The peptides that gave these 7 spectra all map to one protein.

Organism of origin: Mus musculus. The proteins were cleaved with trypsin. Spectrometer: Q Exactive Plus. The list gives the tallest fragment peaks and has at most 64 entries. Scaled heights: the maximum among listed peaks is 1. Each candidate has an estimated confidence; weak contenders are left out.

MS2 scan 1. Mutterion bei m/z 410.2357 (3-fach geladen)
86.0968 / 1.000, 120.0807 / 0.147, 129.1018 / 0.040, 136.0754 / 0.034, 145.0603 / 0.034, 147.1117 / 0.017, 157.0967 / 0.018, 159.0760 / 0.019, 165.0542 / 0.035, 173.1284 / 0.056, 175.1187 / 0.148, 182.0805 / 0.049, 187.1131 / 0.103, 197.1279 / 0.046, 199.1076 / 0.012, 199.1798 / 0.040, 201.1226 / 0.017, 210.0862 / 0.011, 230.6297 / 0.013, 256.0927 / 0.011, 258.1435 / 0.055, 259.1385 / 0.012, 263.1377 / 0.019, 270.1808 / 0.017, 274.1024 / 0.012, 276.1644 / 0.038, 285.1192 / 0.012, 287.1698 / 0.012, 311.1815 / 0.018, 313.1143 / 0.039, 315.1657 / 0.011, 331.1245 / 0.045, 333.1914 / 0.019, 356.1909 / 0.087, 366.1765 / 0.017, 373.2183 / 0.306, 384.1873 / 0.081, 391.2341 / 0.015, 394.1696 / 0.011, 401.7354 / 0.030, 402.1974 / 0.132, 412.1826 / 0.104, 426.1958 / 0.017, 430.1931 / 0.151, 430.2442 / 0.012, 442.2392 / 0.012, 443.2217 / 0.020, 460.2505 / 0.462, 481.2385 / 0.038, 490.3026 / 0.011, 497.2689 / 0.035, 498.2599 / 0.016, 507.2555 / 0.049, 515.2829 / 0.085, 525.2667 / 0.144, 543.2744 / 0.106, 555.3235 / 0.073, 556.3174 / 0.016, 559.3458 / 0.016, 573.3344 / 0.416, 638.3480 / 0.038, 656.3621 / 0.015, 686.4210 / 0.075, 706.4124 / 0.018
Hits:
#1 N[Deamidated]GTGVLILSPTR (prob. 99%)
Fragment assignments: {"86.0968": "imm(L/I)", "129.1018": "int. GV-28", "145.0603": "a2", "157.0967": "int. GV", "159.0760": "int. GT", "173.1284": "int. LS-28", "175.1187": "y1", "187.1131": "y3(2+)", "199.1076": "int. PT", "201.1226": "int. LS", "230.6297": "y4(2+)", "256.0927": "b3-18", "258.1435": "int. TGV", "259.1385": "y2-17", "270.1808": "int. GVL", "274.1024": "b3", "276.1644": "y2", "287.1698": "y5(2+)", "313.1143": "b4-18", "315.1657": "int. GTGV", "331.1245": "b4", "356.1909": "y3-17", "373.2183": "y3", "402.1974": "a5", "412.1826": "b5-18", "430.1931": "b5", "442.2392": "y4-18", "443.2217": "y4-17", "460.2505": "y4", "515.2829": "a6", "525.2667": "b6-18", "543.2744": "b6", "555.3235": "y5-18", "573.3344": "y5", "638.3480": "b7-18", "656.3621": "b7", "686.4210": "y6"}

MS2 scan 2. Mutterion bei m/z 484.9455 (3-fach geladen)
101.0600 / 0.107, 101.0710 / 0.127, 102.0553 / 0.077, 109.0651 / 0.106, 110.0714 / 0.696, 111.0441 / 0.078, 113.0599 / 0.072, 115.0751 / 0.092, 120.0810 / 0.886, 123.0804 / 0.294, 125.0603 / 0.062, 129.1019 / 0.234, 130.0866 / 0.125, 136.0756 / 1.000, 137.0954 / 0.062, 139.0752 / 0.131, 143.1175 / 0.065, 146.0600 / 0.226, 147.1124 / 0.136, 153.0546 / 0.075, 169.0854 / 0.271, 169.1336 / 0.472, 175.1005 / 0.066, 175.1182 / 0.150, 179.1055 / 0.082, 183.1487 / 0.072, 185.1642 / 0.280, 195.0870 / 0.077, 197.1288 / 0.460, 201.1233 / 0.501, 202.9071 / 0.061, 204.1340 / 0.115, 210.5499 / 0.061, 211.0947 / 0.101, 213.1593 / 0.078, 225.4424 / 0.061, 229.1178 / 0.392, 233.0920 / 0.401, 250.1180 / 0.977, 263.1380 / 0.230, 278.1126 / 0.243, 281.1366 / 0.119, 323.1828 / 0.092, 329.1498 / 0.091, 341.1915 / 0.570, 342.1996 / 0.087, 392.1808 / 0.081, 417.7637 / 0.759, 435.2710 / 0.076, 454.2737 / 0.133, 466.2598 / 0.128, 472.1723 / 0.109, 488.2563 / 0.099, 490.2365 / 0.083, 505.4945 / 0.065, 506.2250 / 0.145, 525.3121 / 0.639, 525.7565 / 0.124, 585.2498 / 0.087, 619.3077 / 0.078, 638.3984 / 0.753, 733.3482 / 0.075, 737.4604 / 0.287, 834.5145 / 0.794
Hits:
#1 NYIDLPVLAIHGK (prob. 99%)
Fragment assignments: {"110.0714": "imm(H)", "129.1019": "y1-18", "130.0866": "y1-17", "136.0756": "imm(Y)", "147.1124": "y1", "169.1336": "int. PV-28", "185.1642": "int. VL-28", "195.0870": "int. HG", "197.1288": "int. PV", "201.1233": "int. ID-28", "204.1340": "y2", "213.1593": "int. VL", "229.1178": "int. ID", "250.1180": "a2", "278.1126": "b2", "323.1828": "y3-18", "341.1915": "y3", "342.1996": "int. IDL", "392.1808": "int. YID", "417.7637": "y8(2+)", "435.2710": "int. LAIH", "454.2737": "y4", "506.2250": "b4", "525.3121": "y5", "619.3077": "b5", "638.3984": "y6", "737.4604": "y7", "834.5145": "y8"}

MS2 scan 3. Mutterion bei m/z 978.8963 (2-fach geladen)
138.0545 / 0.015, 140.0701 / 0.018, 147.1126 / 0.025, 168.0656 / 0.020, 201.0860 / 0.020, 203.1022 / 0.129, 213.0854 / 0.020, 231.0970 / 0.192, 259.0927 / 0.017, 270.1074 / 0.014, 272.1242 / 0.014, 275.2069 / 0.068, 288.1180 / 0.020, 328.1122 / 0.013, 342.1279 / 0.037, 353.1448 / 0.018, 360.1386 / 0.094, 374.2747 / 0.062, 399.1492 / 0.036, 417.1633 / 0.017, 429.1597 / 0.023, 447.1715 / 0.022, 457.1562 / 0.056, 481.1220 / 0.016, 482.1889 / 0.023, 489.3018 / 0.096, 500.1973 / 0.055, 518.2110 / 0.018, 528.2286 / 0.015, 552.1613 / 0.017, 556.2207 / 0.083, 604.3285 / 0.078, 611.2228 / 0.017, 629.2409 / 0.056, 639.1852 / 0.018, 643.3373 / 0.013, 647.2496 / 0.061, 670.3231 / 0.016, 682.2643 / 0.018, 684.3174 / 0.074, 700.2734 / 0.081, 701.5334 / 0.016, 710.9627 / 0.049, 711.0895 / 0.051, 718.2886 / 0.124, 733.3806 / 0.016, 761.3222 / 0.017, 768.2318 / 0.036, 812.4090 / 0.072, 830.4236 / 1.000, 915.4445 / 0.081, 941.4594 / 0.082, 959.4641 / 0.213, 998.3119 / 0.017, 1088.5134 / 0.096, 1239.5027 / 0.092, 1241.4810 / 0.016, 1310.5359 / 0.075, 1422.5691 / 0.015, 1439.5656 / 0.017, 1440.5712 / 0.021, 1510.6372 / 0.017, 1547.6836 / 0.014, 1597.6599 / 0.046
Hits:
#1 TEESAEAC[Trioxidation]EEPEDDVKK (prob. 90%)
Fragment assignments: {"147.1126": "y1", "201.0860": "int. AE", "203.1022": "a2", "213.0854": "b2-18", "231.0970": "b2", "259.0927": "int. EE", "270.1074": "int. ESA-18", "272.1242": "int. AEA", "275.2069": "y2", "288.1180": "int. ESA", "342.1279": "b3-18", "360.1386": "b3", "374.2747": "y3", "417.1633": "int. EESA", "429.1597": "b4-18", "447.1715": "b4", "457.1562": "int. PEDD", "481.1220": "int. EAC[Trioxidation]E", "489.3018": "y4", "500.1973": "b5-18", "518.2110": "b5", "556.2207": "int. PEDDV", "604.3285": "y5", "629.2409": "b6-18", "647.2496": "b6", "684.3174": "int. PEDDVK", "700.2734": "b7-18", "718.2886": "b7", "812.4090": "y7-18", "830.4236": "y7", "941.4594": "y8-18", "959.4641": "y8", "1088.5134": "y9", "1239.5027": "y10", "1310.5359": "y11", "1597.6599": "y14"}

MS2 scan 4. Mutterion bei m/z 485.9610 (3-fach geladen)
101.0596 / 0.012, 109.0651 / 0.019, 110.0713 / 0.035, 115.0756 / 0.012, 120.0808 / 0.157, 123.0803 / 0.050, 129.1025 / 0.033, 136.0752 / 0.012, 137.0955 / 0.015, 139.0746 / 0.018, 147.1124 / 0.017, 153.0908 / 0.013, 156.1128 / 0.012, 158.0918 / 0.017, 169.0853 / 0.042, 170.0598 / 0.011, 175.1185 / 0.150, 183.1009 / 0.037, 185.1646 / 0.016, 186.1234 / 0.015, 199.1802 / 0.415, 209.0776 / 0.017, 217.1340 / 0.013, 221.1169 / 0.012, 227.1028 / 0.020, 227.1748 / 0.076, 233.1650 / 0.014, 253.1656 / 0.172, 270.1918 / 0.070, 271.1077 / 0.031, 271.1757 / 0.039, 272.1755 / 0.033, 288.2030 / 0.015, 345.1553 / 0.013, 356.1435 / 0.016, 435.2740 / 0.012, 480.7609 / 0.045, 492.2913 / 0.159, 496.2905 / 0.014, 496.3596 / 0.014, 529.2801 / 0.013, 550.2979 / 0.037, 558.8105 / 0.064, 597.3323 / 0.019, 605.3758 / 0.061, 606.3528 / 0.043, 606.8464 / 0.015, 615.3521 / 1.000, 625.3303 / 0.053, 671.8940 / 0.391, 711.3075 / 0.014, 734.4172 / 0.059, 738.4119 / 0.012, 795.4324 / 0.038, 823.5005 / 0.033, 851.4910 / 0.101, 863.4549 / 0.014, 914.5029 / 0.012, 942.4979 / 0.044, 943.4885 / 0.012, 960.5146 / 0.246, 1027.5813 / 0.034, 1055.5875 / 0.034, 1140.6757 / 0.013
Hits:
#1 LILRPEELGFLR (prob. 99%)
Fragment assignments: {"120.0808": "imm(F)", "158.0918": "y1-17", "175.1185": "y1", "199.1802": "a2", "227.1028": "int. PE", "227.1748": "b2", "270.1918": "y2-18", "271.1757": "y2-17", "288.2030": "y2", "356.1435": "int. PEE", "435.2740": "y3", "480.7609": "y8(2+)", "492.2913": "y4", "496.2905": "int. LRPE", "496.3596": "b4", "550.2979": "y9-17(2+)", "558.8105": "y9(2+)", "605.3758": "y5", "606.3528": "y10-18(2+)", "615.3521": "y10(2+)", "671.8940": "y11(2+)", "734.4172": "y6", "823.5005": "a7", "851.4910": "b7", "863.4549": "y7", "942.4979": "y8-18", "943.4885": "y8-17", "960.5146": "y8"}

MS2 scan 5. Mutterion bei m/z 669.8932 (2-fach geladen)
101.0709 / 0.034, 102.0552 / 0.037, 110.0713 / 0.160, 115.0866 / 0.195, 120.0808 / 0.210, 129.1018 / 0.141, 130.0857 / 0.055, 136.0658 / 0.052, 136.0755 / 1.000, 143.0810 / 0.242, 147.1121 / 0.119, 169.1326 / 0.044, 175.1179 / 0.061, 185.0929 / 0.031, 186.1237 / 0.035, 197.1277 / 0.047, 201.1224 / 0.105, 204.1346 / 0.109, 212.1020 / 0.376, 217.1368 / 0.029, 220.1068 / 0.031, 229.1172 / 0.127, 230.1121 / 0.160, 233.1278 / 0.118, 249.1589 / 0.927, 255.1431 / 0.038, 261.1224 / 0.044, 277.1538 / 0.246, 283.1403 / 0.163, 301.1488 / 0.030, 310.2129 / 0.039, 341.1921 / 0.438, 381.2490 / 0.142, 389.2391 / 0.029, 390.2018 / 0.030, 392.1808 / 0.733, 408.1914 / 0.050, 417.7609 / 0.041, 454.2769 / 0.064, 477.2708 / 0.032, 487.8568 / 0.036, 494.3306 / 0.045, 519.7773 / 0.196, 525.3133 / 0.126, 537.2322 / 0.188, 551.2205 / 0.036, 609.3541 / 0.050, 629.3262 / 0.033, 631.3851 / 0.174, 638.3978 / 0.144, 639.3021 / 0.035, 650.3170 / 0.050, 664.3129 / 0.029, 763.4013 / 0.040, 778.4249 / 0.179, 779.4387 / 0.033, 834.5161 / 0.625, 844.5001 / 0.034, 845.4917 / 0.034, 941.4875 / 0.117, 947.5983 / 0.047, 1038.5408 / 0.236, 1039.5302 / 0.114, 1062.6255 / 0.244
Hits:
#1 YIDLPVLAIHGK (prob. 99%)
Fragment assignments: {"110.0713": "imm(H)", "129.1018": "y1-18", "130.0857": "y1-17", "136.0755": "imm(Y)", "147.1121": "y1", "169.1326": "int. PV-28", "186.1237": "y2-18", "197.1277": "int. PV", "201.1224": "int. ID-28", "204.1346": "y2", "229.1172": "int. ID", "249.1589": "a2", "277.1538": "b2", "310.2129": "int. LPV", "341.1921": "y3", "381.2490": "int. PVLA", "392.1808": "b3", "417.7609": "y8(2+)", "454.2769": "y4", "494.3306": "int. PVLAI", "525.3133": "y5", "638.3978": "y6", "834.5161": "y8", "947.5983": "y9", "1062.6255": "y10"}

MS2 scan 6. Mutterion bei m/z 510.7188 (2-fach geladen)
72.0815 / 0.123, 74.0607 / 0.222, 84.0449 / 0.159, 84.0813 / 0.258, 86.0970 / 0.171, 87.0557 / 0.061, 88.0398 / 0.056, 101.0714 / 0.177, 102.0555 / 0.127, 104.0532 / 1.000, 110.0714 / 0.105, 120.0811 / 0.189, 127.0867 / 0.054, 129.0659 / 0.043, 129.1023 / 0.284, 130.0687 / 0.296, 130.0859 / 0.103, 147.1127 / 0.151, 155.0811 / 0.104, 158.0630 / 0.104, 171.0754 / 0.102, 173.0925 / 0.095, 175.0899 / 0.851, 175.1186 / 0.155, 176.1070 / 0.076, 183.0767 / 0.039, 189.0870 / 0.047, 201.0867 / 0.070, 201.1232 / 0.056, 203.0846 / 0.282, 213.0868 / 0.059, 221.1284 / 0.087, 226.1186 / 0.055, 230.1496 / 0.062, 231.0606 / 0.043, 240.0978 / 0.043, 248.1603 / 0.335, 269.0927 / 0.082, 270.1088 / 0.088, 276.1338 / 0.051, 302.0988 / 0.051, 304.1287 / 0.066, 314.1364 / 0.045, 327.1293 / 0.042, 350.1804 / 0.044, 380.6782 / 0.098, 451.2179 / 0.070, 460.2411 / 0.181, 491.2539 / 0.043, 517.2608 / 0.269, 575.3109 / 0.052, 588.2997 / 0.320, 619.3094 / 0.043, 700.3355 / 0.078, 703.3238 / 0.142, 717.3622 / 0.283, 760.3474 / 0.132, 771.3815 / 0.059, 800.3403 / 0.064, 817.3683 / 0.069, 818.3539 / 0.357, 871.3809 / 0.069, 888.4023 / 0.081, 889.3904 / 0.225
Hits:
#1 MAN[Deamidated]DAGPDTK (prob. 99%)
Fragment assignments: {"74.0607": "imm(T)", "84.0813": "imm(K-17)", "88.0398": "imm(D)", "101.0714": "int. AG-28", "104.0532": "imm(M)", "127.0867": "int. GP-28", "129.0659": "int. AG", "129.1023": "y1-18", "130.0859": "y1-17", "147.1127": "y1", "155.0811": "int. GP", "175.0899": "a2", "203.0846": "b2", "213.0868": "int. PD", "226.1186": "int. AGP", "230.1496": "y2-18", "231.0606": "int. N[Deamidated]D", "248.1603": "y2", "270.1088": "int. GPD", "302.0988": "int. AN[Deamidated]D", "314.1364": "int. PDT", "460.2411": "y4", "517.2608": "y5", "588.2997": "y6", "703.3238": "y7", "800.3403": "y8-18", "818.3539": "y8", "871.3809": "y9-18", "889.3904": "y9"}

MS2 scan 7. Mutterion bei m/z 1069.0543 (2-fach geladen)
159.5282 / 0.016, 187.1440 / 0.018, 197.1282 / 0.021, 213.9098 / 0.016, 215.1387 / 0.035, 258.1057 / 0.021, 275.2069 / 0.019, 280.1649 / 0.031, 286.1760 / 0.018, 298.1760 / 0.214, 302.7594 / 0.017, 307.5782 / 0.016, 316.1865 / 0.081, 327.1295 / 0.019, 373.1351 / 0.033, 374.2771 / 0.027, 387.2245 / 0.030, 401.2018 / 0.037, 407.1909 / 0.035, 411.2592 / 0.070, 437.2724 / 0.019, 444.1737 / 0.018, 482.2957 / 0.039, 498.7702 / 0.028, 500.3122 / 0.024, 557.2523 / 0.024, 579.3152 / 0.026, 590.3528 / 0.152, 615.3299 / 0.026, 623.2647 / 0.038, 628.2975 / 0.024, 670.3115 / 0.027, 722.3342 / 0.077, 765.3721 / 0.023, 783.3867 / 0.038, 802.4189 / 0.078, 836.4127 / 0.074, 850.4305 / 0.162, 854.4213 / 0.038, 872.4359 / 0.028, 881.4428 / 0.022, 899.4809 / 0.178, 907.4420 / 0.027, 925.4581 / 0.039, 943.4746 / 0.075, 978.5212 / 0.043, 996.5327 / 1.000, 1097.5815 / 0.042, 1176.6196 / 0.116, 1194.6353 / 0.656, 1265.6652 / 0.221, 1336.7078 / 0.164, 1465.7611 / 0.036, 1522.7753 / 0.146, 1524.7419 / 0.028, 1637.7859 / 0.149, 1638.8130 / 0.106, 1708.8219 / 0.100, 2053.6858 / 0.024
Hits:
#1 LTTLAN[Deamidated]GEAAPTPPPDSEVKK (prob. 99%)
Fragment assignments: {"187.1440": "a2", "197.1282": "b2-18", "215.1387": "b2", "258.1057": "int. GEA", "275.2069": "y2", "286.1760": "int. TLA", "298.1760": "b3-18", "316.1865": "b3", "373.1351": "int. AN[Deamidated]GE", "374.2771": "y3", "387.2245": "int. TTLA", "401.2018": "int. TLAN[Deamidated]", "407.1909": "int. PPPD", "411.2592": "b4-18", "482.2957": "b5-18", "500.3122": "b5", "590.3528": "y5", "615.3299": "b6", "623.2647": "int. PPPDSE", "783.3867": "b8-18", "802.4189": "y7", "854.4213": "b9-18", "872.4359": "b9", "899.4809": "y8", "925.4581": "b10-18", "943.4746": "b10", "978.5212": "y9-18", "996.5327": "y9", "1097.5815": "y10", "1176.6196": "y11-18", "1194.6353": "y11", "1265.6652": "y12", "1336.7078": "y13", "1465.7611": "y14", "1522.7753": "y15", "1637.7859": "y16", "1708.8219": "y17"}

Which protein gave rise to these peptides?
ATP-dependent RNA helicase DDX18 (Ddx18, Q8K363).

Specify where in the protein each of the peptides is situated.
LTTLANGEAAPTPPPDSEVKK (90-110), MANDAGPDTK (118-127), TEESAEACEEPEDDVKK (131-147), NGTGVLILSPTR (240-251), NYIDLPVLAIHGK (436-448), YIDLPVLAIHGK (437-448), LILRPEELGFLR (518-529).

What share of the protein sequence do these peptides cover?
The peptides include 85 of the 660 residues of the protein (13%).